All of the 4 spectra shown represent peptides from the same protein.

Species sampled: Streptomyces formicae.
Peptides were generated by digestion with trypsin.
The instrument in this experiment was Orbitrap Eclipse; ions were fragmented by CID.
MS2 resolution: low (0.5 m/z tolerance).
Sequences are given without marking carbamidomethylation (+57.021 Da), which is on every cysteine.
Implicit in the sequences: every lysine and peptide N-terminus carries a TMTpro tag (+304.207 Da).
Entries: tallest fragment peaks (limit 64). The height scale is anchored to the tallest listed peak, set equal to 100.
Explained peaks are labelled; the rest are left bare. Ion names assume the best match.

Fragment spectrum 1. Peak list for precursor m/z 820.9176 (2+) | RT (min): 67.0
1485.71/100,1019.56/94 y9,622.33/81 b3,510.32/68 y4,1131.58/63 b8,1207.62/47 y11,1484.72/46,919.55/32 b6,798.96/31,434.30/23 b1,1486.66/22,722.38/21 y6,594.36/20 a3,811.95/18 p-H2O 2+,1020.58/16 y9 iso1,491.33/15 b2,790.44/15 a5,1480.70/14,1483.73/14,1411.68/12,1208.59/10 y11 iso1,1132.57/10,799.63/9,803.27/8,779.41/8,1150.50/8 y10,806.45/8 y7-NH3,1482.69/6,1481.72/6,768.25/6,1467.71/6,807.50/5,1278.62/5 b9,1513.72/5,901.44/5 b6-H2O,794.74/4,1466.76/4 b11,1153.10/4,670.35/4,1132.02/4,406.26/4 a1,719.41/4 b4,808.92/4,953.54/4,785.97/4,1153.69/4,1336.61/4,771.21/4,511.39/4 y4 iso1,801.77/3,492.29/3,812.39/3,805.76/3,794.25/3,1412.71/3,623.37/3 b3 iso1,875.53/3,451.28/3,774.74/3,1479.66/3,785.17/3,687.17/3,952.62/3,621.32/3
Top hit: EGMPVTPDFTSR (99%)

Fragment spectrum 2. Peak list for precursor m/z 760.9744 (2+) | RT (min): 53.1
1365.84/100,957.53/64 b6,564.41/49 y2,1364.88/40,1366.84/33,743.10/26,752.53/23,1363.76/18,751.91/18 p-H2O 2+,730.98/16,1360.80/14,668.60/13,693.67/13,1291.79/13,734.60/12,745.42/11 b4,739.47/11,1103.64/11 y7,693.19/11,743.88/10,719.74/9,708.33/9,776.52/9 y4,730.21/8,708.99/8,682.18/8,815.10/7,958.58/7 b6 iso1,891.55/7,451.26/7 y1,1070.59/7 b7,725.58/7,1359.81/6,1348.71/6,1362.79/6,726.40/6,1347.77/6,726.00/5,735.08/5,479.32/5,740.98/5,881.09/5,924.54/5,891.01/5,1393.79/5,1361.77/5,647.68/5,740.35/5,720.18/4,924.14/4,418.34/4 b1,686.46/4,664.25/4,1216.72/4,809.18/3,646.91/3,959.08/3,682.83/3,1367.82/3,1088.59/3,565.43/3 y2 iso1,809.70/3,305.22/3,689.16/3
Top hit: IGNRPDLK (90%)

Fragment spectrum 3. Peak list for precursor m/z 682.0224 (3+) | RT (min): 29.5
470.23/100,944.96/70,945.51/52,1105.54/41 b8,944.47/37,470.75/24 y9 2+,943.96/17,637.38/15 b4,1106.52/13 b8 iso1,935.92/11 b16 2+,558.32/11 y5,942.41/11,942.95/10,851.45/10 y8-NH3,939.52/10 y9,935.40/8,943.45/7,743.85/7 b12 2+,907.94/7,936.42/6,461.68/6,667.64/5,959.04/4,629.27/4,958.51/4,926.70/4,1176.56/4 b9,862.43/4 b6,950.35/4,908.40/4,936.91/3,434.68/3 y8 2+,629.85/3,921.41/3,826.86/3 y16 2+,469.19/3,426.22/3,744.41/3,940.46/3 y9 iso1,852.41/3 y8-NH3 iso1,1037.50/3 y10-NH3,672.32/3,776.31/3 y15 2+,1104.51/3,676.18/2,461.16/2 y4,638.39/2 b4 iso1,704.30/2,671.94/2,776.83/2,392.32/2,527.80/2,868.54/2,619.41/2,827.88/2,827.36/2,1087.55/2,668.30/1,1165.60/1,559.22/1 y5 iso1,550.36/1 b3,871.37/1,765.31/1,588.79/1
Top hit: STGSPQQDAPGRPASQR (99%)

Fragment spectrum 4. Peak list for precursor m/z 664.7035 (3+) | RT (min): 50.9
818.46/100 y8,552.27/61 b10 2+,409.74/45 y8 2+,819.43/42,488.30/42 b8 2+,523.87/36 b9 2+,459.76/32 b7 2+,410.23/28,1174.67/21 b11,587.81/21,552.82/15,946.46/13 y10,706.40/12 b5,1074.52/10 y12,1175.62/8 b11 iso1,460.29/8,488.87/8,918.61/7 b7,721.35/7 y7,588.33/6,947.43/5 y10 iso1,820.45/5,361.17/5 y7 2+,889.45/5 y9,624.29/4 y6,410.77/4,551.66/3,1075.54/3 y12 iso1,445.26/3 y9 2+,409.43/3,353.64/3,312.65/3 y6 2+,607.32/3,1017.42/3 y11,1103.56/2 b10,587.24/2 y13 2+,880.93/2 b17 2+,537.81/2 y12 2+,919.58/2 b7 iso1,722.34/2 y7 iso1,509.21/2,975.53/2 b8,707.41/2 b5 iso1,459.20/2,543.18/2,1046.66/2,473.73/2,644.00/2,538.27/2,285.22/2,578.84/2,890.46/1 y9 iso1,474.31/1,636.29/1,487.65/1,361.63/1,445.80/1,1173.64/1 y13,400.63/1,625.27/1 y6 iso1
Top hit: SSGAVLVGAGAPPPGTHGR (99%)

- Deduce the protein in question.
  Putative serine protease (KY5_1493, A0A291Q463).

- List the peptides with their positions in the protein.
  EGMPVTPDFTSR (156-167), SSGAVLVGAGAPPPGTHGR (366-384), STGSPQQDAPGRPASQR (478-494), IGNRPDLK (495-502).

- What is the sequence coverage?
  Sequence coverage is 10% (56 of 585 residues).